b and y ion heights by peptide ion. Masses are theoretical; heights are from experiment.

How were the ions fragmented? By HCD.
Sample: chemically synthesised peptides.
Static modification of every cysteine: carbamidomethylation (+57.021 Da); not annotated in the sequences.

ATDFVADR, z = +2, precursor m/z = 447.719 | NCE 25
173.092  52% b2
175.119  11% y1
288.119  22% b3
290.146  6% y2
304.164  3% y5++
361.183  60% y3
361.677  3% y6++
412.201  11% y7++
435.187  9% b4
460.251  61% y4
534.256  4% b5
607.320  48% y5
722.347  100% y6
823.394  6% y7

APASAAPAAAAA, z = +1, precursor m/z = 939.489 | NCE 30
161.092  4% y2
169.097  19% b2
240.134  41% b3
303.166  5% y4
327.166  26% b4
398.203  58% b5
469.241  64% b6
471.256  100% y6
542.293  17% y7
566.293  13% b7
637.330  23% b8
708.367  37% b9
779.405  22% b10
850.442  17% b11

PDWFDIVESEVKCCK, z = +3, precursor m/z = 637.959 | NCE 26
213.087  55% b2
347.672  9% y5++
399.166  18% b3
455.710  18% y7++
467.174  9% y3
520.231  9% y8++
546.235  5% b4
569.765  18% y9++
595.269  14% y4
626.307  18% y10++
661.262  18% b5
683.821  41% y11++
694.337  14% y5
757.355  64% y12++
774.346  18% b6
850.395  100% y13++
873.414  9% b7
907.908  77% y14++
910.412  23% y7
1039.455  23% y8
1138.523  9% y9